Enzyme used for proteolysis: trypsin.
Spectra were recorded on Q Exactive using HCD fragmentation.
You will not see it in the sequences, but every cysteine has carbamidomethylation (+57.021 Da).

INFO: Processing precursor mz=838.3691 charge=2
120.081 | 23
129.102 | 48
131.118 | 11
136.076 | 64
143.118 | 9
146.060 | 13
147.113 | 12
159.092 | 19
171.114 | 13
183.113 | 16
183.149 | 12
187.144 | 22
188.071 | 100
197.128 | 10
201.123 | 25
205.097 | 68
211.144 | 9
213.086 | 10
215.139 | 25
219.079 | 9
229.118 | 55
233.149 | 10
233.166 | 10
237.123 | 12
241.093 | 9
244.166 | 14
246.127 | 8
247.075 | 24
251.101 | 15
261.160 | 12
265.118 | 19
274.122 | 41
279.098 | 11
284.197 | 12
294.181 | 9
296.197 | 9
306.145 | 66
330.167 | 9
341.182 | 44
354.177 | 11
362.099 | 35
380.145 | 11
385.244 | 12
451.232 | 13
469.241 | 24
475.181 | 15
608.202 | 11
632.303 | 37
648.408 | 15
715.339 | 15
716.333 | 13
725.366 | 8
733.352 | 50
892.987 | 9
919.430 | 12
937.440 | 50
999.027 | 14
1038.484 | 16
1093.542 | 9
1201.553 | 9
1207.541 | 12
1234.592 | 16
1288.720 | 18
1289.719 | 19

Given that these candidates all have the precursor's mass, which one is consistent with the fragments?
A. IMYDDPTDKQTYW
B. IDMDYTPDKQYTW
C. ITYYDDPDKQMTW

Answer: B (IDMDYTPDKQYTW). Matching b and y ions: 4 for A, 8 for B and 3 for C.

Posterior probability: 0.99
What each peak is: 136.076 imm. Y; 159.092 imm. W; 201.123 a2; 205.097 y1; 229.118 b2; 306.145 y2; 341.182 internal-PDK; 362.099 internal-DMD; 380.145 internal-DYT; 469.241 internal-PDKQ; 475.181 b4; 632.303 internal-PDKQY; 725.366 y5; 733.352 internal-PDKQYT; 919.430 y7-H2O; 937.440 y7; 1038.484 y8; 1201.553 y9